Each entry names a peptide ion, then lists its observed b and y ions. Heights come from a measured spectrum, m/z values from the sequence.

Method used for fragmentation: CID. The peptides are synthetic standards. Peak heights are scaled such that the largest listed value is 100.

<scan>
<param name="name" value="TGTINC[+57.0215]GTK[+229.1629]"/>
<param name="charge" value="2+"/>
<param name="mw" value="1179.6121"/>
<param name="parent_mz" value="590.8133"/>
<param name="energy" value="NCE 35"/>
<mz>260.124 347.691 373.208 376.276 404.713 461.255 477.323 487.251 511.779 534.345 540.289 647.282 694.376 704.303 805.351 808.418 921.503 1022.550</mz>
<intensity>18 6 14 59 15 18 22 24 18 100 7 10 64 2 6 99 4 3</intensity>
<label>"b3+" "y4++" "b4+" "y1+" "y5++" "y6++" "y2+" "b5+" "y7++" "y3+" "y8++" "b6+" "y4+" "b7+" "b8+" "y5+" "y6+" "y7+"</label>
</scan>

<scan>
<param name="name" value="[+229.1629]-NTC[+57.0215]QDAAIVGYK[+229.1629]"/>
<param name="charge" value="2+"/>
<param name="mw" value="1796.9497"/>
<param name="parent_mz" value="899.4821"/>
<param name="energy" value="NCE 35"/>
<mz>344.213 376.276 445.261 475.797 533.311 539.339 596.361 597.340 605.291 677.355 695.429 727.879 733.350 808.513 848.377 879.550 919.414 950.587 990.451 1065.614 1103.535 1193.673 1202.604 1259.625 1353.703 1422.688 1454.751</mz>
<intensity>11 27 7 2 1 12 65 11 9 2 52 1 9 24 100 17 17 81 42 10 50 7 47 8 7 19 10</intensity>
<label>"b1+" "y1+" "b2+" "y7++" "y8++" "y2+" "y3+" "y9++" "b3+" "y10++" "y4+" "y11++" "b4+" "y5+" "b5+" "y6+" "b6+" "y7+" "b7+" "y8+" "b8+" "y9+" "b9+" "b10+" "y10+" "b11+" "y11+"</label>
</scan>

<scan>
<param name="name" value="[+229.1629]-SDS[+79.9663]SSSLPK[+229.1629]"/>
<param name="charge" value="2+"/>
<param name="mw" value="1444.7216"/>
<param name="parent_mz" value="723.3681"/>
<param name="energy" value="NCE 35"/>
<mz>317.202 376.276 432.229 473.328 507.757 565.271 586.413 599.228 673.445 686.260 760.477 773.292 847.509 860.324 973.408 1014.507 1070.460</mz>
<intensity>4 19 40 100 1 1 13 3 21 3 10 2 39 1 9 16 2</intensity>
<label>"b1+" "y1+" "b2+" "y2+" "y7++" "y8++" "y3+" "b3+" "y4+" "b4+" "y5+" "b5+" "y6+" "b6+" "b7+" "y7+" "b8+"</label>
</scan>

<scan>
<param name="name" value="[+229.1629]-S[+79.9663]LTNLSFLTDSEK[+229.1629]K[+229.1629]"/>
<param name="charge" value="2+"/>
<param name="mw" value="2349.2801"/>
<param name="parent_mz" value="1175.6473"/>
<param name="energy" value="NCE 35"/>
<mz>376.276 397.169 510.253 611.300 639.887 713.421 725.343 733.534 756.937 813.479 838.427 862.576 870.501 921.025 925.459 949.608 977.567 988.013 1064.635 1072.528 1165.683 1278.767 1286.660 1401.686 1425.835 1488.719 1512.867 1617.761 1625.951 1739.994 1841.042 1954.126 1975.019</mz>
<intensity>17 1 1 2 2 5 3 17 3 7 9 9 5 5 5 73 15 100 16 34 4 11 4 22 10 4 17 2 7 5 3 2 3</intensity>
<label>"y1+" "b1+" "b2+" "b3+" "y7++" "y8++" "b4+" "y2+" "y9++" "y10++" "b5+" "y3+" "y11++" "y12++" "b6+" "y4+" "y13++" "b13++" "y5+" "b7+" "y6+" "y7+" "b9+" "b10+" "y8+" "b11+" "y9+" "b12+" "y10+" "y11+" "y12+" "y13+" "b13+"</label>
</scan>

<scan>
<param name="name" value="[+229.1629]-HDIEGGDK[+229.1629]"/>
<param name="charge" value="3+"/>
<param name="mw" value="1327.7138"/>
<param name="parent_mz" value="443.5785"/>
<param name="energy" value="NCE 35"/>
<mz>241.632 246.155 274.666 298.174 303.176 362.695 367.229 376.276 391.206 419.716 424.240 477.230 481.753 482.256 491.303 548.324 595.340 605.346 724.383 734.388 781.404 838.426</mz>
<intensity>9 7 5 26 9 100 22 47 57 27 7 32 2 29 33 29 46 79 15 17 2 2</intensity>
<label>"b2++" "y2++" "y3++" "b3++" "y4++" "b4++" "b1+" "y1+" "b5++" "b6++" "y6++" "b7++" "y7++" "b2+" "y2+" "y3+" "b3+" "y4+" "b4+" "y5+" "b5+" "b6+"</label>
</scan>

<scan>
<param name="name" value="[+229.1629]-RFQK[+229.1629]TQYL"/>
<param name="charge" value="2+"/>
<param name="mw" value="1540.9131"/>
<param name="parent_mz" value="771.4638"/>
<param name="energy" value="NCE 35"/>
<mz>386.271 505.298 509.832 524.271 533.340 560.356 578.832 624.385 661.398 705.917 881.529 1009.588 1018.656 1119.704 1156.656 1247.762</mz>
<intensity>14 4 20 2 5 16 1 98 12 100 14 8 5 3 31 4</intensity>
<label>"b1+" "y6++" "b4++" "y4+" "b2+" "b5++" "y7++" "b6++" "b3+" "b7++" "y5+" "y6+" "b4+" "b5+" "y7+" "b6+"</label>
</scan>

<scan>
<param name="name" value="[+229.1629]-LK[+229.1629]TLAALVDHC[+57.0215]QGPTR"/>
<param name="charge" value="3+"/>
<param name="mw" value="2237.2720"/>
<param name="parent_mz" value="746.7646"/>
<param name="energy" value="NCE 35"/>
<mz>343.254 350.760 359.669 373.219 401.284 428.198 430.241 457.826 485.712 493.344 528.863 535.246 558.299 585.405 591.788 627.306 634.939 662.825 692.452 700.512 718.330 719.367 760.982 769.891 801.560 840.997 855.389 905.026 914.644 933.537 948.520 970.416 982.064 985.681 1032.587 1056.718 1069.484 1169.802 1182.568 1253.606 1268.871 1324.643 1383.898 1437.727 1538.774</mz>
<intensity>7 3 3 4 12 19 12 37 5 48 68 7 13 69 5 7 29 5 100 4 72 24 15 7 5 10 74 17 4 7 17 36 1 8 12 8 23 7 10 7 5 7 9 1 1</intensity>
<label>"b1+" "b2++" "y6++" "y3+" "b3++" "y7++" "y4+" "b4++" "y8++" "b5++" "b6++" "y9++" "y5+" "b7++" "y10++" "y11++" "b8++" "y12++" "b9++" "b2+" "y6+" "y13++" "b10++" "y14++" "b3+" "b11++" "y7+" "b12++" "b4+" "b13++" "y15++" "y8+" "b14++" "b5+" "b15++" "b6+" "y9+" "b7+" "y10+" "y11+" "b8+" "y12+" "b9+" "y13+" "y14+"</label>
</scan>

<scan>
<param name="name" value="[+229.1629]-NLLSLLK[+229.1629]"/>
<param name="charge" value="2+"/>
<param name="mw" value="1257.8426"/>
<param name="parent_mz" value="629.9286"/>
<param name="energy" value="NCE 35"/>
<mz>344.213 345.242 376.276 457.297 458.326 489.360 570.381 602.444 657.413 689.476 770.497 802.560 883.581 915.644</mz>
<intensity>52 10 63 75 15 55 82 30 34 100 33 70 35 30</intensity>
<label>"b1+" "y4++" "y1+" "b2+" "y6++" "y2+" "b3+" "y3+" "b4+" "y4+" "b5+" "y5+" "b6+" "y6+"</label>
</scan>

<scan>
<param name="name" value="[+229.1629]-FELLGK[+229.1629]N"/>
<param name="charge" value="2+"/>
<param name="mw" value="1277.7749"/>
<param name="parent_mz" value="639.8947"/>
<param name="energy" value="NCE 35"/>
<mz>377.239 387.258 451.779 490.319 506.281 547.340 573.868 619.365 660.424 732.449 773.508 789.471 902.551</mz>
<intensity>17 2 2 7 51 43 100 39 26 35 38 10 20</intensity>
<label>"b1+" "y5++" "y6++" "y2+" "b2+" "y3+" "b6++" "b3+" "y4+" "b4+" "y5+" "b5+" "y6+"</label>
</scan>

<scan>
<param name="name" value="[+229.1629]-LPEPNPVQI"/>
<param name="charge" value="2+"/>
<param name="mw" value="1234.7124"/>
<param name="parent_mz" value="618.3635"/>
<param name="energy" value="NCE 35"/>
<mz>260.160 343.254 440.307 456.282 569.350 570.325 666.402 667.377 780.445 893.473 976.567</mz>
<intensity>31 29 4 27 38 16 2 16 75 15 100</intensity>
<label>"y2+" "b1+" "b2+" "y4+" "b3+" "y5+" "b4+" "y6+" "b5+" "y8+" "b7+"</label>
</scan>

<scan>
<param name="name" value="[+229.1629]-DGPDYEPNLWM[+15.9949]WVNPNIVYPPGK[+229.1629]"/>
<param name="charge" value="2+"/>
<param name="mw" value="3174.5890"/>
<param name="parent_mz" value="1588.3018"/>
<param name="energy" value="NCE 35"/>
<mz>530.350 614.298 627.403 777.362 790.466 889.534 906.404 973.513 1002.619 1003.457 1116.661 1117.500 1135.603 1213.714 1230.584 1327.757 1387.696 1416.207 1416.663 1426.826 1563.699 1612.905 1749.778 1759.940 1848.846 1946.020 1962.889</mz>
<intensity>12 18 100 5 30 11 22 1 3 3 2 5 2 27 10 18 1 1 11 5 4 2 4 3 15 5 19</intensity>
<label>"y3+" "b4+" "y4+" "b5+" "y5+" "y6+" "b6+" "y14++" "y7+" "b7+" "y8+" "b8+" "y17++" "y9+" "b9+" "y10+" "y21++" "y22++" "b10+" "y11+" "b11+" "y12+" "b12+" "y13+" "b13+" "y14+" "b14+"</label>
</scan>

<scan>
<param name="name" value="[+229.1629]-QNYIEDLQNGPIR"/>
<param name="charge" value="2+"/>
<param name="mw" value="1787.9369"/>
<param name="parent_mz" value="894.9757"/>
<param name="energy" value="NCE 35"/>
<mz>358.229 385.256 442.277 472.272 556.320 635.335 684.379 748.419 797.463 877.462 912.490 992.489 1041.532 1105.573 1154.616 1233.631 1317.680 1347.674 1404.696 1431.723 1614.833</mz>
<intensity>10 2 5 10 4 20 5 18 100 24 16 90 15 10 14 10 9 7 4 16 5</intensity>
<label>"b1+" "y3+" "y4+" "b2+" "y5+" "b3+" "y6+" "b4+" "y7+" "b5+" "y8+" "b6+" "y9+" "b7+" "y10+" "b8+" "y11+" "b9+" "b10+" "y12+" "b12+"</label>
</scan>

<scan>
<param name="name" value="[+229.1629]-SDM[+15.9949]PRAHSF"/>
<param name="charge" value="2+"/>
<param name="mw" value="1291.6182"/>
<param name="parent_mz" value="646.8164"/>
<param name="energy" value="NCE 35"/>
<mz>253.118 317.202 357.688 390.177 416.713 431.205 432.229 452.231 461.214 488.719 520.761 564.277 579.265 617.315 714.368 832.418 861.404 903.456 976.431 1040.515</mz>
<intensity>1 3 1 3 4 6 100 1 6 12 14 21 11 8 14 4 56 2 4 1</intensity>
<label>"y2+" "b1+" "y6++" "y3+" "b5++" "y7++" "b2+" "b6++" "y4+" "y8++" "b7++" "b8++" "b3+" "y5+" "y6+" "b5+" "y7+" "b6+" "y8+" "b7+"</label>
</scan>

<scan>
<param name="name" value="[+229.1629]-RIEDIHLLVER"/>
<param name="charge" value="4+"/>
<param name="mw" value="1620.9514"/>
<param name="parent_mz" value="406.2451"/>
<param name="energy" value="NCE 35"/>
<mz>175.119 258.661 304.162 315.203 332.194 369.556 372.216 383.732 386.271 428.758 440.274 483.287 497.788 516.314 553.830 610.372 629.398</mz>
<intensity>13 1 4 5 17 15 66 5 2 10 34 13 100 29 16 2 12</intensity>
<label>"y1+" "y4++" "y2+" "y5++" "y8+++" "b7+++" "b4++" "y6++" "b1+" "b5++" "y7++" "b10+++" "y8++" "y4+" "b7++" "b8++" "y5+"</label>
</scan>